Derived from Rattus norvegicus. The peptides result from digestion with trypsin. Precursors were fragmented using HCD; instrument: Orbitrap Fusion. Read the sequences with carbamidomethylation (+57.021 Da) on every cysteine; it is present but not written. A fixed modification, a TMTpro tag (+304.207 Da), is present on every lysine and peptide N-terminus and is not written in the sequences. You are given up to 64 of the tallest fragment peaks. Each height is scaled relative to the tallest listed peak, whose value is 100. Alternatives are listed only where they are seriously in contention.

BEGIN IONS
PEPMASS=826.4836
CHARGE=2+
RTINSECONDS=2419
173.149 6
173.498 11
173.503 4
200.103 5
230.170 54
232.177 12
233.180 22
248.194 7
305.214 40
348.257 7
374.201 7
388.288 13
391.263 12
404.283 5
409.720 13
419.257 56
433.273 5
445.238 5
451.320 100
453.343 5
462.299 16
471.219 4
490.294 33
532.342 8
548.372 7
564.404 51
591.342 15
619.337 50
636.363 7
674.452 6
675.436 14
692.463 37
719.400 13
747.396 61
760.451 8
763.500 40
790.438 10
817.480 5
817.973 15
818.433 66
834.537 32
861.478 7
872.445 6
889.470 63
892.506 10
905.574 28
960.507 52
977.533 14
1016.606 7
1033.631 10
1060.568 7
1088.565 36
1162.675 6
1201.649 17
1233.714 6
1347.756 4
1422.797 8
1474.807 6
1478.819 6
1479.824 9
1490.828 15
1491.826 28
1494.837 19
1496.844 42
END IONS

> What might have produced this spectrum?
NAEQAAAQLK (confident, 99%)

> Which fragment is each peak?
451.320 [y1], 564.404 [y2], 692.463 [y3], 763.500 [y4], 834.537 [y5], 905.574 [y6], 1033.631 [y7], 1162.675 [y8], 1233.714 [y9], 419.257 [b1], 490.294 [b2], 619.337 [b3], 747.396 [b4], 818.433 [b5], 889.470 [b6], 960.507 [b7], 1088.565 [b8], 1201.649 [b9], 674.452 [y3-H2O], 675.436 [y3-NH3], 1016.606 [y7-NH3], 872.445 [b6-NH3], 391.263 [a1], 462.299 [a2], 591.342 [a3], 719.400 [a4], 790.438 [a5], 861.478 [a6], 1060.568 [a8], 817.480 [parent-H2O²⁺], 817.973 [parent-NH3²⁺], 200.103 [internal QA], 305.214 [cleaved tag]